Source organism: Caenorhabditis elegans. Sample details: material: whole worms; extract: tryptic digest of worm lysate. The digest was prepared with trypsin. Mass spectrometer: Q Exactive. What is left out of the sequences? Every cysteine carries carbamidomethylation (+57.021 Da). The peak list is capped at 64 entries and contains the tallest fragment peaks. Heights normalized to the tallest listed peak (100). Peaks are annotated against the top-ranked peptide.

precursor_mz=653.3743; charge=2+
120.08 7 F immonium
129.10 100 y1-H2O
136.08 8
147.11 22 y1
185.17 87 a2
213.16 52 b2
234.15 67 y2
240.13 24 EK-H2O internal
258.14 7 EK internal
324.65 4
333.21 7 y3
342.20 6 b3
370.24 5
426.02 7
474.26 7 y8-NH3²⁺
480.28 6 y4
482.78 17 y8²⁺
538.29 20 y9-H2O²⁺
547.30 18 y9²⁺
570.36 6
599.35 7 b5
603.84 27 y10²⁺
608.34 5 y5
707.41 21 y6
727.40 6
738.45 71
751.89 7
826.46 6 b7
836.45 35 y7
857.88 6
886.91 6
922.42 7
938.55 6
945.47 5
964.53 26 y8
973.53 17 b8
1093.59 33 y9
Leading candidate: VLEKEVQFVSK 0.99
Mods: none | Formula: C60H100N14O18 | Intensity explained: 81% | Backbone bonds with an ion: 10 of 10 | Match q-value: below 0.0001 | From protein: Up-regulated in Daf-2 domain-containing protein (pud-2.1, G5EBF3) | Residues: 131-141 | Species: Caenorhabditis elegans | Measured neutral mass: 1304.734 Da